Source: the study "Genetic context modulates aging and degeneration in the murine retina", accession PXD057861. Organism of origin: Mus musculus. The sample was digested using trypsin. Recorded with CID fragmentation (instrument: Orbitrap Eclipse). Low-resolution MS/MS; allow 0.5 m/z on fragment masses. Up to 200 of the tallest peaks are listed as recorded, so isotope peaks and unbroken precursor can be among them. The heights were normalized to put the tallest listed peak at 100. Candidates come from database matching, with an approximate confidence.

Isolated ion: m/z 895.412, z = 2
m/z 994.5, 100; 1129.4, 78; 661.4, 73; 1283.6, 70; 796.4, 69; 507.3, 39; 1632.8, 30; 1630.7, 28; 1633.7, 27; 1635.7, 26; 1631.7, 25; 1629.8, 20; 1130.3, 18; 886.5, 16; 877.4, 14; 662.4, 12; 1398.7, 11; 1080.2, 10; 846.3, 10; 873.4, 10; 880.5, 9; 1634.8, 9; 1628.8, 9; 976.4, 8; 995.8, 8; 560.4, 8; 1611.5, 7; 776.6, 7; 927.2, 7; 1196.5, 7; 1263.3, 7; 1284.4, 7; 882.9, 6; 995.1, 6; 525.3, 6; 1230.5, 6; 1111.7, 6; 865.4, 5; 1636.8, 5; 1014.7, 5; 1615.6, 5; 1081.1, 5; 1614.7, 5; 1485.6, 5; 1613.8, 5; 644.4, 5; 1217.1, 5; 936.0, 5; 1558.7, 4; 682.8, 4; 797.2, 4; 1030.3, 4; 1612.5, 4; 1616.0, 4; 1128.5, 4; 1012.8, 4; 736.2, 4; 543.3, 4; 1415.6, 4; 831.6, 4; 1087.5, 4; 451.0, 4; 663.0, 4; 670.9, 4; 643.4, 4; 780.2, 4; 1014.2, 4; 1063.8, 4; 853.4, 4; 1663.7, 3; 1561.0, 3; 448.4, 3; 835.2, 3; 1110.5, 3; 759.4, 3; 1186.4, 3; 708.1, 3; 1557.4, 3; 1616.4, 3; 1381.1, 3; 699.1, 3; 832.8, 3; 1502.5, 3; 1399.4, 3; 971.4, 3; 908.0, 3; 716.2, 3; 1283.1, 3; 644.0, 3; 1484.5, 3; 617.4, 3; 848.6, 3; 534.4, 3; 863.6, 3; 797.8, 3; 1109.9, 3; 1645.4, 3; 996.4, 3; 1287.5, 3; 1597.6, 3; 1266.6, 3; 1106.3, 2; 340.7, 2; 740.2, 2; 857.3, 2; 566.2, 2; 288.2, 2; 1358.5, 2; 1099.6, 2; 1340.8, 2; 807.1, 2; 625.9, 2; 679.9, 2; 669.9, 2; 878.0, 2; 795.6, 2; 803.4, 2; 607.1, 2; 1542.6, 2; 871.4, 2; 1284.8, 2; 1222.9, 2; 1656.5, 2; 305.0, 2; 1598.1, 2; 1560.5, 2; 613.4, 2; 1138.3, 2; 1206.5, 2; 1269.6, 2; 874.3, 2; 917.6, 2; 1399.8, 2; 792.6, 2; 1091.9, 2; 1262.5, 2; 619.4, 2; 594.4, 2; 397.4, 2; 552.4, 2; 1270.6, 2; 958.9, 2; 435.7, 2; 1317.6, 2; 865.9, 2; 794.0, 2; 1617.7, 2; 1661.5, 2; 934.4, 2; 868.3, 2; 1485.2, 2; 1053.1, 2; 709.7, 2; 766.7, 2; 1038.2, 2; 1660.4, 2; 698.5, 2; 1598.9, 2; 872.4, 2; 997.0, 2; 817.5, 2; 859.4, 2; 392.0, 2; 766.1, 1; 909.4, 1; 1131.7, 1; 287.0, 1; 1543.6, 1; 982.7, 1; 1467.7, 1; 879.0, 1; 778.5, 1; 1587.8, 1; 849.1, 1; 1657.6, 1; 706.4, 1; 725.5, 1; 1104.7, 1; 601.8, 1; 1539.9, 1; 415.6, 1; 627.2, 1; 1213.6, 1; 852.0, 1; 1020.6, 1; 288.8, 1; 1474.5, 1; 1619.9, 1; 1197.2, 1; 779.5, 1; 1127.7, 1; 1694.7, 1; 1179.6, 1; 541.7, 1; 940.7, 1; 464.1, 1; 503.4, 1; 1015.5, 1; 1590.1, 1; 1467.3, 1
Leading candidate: [+304.2071]-SDSSDSMDTGAGSIR, 99%
PTMs: a TMTpro tag on the N-terminus; Molecular formula: C63[13C]7H117N19[15N]2O31S; Monoisotopic mass: 1788.8121 Da; Explained intensity: 46%; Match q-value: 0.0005; Protein: ATPase inhibitor, mitochondrial (Atp5if1, O35143); Protein's organism: Mus musculus; Specificity: one end was not made by the enzyme; Residues whose order the peaks leave open: S4-D5, S6-D8, A11-G12, I14-R15
Fragment annotation: 288.2 (y(2)), 507.3 (b(2)), 543.3 (y(6)-NH3), 560.4 (y(6)), 643.4 (y(7)-H2O), 661.4 (y(7)), 662.4 (y(7) isotope), 759.4 (y(8)-NH3), 796.4 (b(5)), 797.2 (b(5) isotope), 865.4 (b(6)-H2O), 886.5 (parent-H2O++), 976.4 (y(10)-H2O), 994.5 (y(10)), 996.4 (b(7)-H2O), 1129.4 (b(8)), 1130.3 (b(8) isotope), 1196.5 (y(12)), 1230.5 (b(9)), 1266.6 (y(13)-NH3), 1283.6 (y(13)), 1287.5 (b(10)), 1398.7 (y(14)), 1415.6 (b(12))